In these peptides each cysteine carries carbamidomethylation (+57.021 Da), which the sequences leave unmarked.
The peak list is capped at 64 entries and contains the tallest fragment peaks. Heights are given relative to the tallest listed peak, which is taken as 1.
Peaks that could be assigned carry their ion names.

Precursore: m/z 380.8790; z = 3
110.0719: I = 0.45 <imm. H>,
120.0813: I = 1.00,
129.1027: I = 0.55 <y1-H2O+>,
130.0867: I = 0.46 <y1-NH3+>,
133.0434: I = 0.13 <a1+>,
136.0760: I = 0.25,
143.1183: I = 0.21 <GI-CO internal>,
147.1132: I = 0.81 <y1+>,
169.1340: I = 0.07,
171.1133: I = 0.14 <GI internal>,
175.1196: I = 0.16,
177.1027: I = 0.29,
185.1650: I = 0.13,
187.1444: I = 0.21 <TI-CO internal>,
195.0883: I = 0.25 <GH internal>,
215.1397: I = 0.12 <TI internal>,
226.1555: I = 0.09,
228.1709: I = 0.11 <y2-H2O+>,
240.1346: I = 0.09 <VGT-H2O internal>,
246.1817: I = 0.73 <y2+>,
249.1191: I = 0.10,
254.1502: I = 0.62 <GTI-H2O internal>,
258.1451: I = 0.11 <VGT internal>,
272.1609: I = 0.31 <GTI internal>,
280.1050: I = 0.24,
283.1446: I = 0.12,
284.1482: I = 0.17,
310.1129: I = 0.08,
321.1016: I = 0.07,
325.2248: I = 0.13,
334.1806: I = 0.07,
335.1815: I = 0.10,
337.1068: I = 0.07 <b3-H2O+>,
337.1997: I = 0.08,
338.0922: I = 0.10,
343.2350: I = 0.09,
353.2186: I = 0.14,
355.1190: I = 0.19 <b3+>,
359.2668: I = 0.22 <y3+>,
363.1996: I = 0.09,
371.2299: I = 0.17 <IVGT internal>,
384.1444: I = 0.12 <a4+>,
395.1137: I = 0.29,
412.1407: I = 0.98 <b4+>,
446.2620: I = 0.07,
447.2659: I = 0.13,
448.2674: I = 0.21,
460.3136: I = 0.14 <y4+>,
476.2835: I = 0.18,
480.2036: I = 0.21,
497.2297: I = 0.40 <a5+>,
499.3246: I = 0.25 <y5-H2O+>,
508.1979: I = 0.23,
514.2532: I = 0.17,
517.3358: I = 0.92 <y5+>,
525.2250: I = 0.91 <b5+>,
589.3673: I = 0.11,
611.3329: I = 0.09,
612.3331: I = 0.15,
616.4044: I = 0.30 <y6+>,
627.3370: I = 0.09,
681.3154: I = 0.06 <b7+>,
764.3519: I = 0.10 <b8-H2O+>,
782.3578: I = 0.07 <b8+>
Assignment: CGHGIVGTIVK
Chance of being right: 0.99
Modified residues: only the fixed ones
Chemical formula: C49H85N15O14S
Matched intensity: 65%
Bonds covered: 8 of 10
Species: Homo sapiens
Neutral mass: 1139.615 Da

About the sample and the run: The sample analysed here came from Homo sapiens. The sample: strain: HEK293T; material: cells; method: Q Exactive, data-dependent MS/MS. Cleavage enzyme: trypsin. Peptides were fragmented with HCD.